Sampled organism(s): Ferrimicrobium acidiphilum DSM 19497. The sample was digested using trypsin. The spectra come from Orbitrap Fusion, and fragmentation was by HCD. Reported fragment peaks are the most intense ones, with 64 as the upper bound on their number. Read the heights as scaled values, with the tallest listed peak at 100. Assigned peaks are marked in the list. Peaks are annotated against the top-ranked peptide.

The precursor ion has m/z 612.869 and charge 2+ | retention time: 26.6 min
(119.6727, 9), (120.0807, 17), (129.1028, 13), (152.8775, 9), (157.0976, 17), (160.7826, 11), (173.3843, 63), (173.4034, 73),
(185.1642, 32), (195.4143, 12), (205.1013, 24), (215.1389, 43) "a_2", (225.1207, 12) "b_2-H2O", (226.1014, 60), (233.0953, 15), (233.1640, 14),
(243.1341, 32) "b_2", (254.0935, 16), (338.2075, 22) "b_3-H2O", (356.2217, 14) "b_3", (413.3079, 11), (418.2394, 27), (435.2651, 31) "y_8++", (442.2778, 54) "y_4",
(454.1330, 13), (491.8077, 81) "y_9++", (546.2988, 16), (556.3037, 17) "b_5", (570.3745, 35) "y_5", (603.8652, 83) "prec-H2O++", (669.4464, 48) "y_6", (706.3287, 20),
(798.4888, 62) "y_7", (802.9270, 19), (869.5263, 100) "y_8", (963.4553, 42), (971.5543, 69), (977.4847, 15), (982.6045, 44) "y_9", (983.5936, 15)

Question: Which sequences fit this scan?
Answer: ELLAQ(+0.98)VKPGIR
Estimated probability: 99%

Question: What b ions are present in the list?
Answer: b2, b3 and b5.